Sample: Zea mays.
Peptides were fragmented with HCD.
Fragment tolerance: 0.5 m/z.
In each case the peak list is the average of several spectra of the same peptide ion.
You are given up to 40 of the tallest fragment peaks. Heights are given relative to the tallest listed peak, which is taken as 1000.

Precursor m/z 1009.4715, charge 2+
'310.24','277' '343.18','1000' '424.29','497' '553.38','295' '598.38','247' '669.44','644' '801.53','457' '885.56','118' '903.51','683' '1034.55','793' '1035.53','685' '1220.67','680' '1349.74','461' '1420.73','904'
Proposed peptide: AAINDIAESVMSFNMNYK
Reliability: 99%
Formula: C87H136N22O29S2
Monoisotopic mass: 2016.9285 Da
Bonds covered: 7 of 17
What each peak is: y12+ at 1420.73, y8+ at 1034.55, y7+ at 903.51, y10+ at 1220.67, y5+ or b7+ at 669.44, y3+ at 424.29, y11+ or b13+ at 1349.74, y2+ at 310.24, b6+ at 598.38, b9+ at 885.56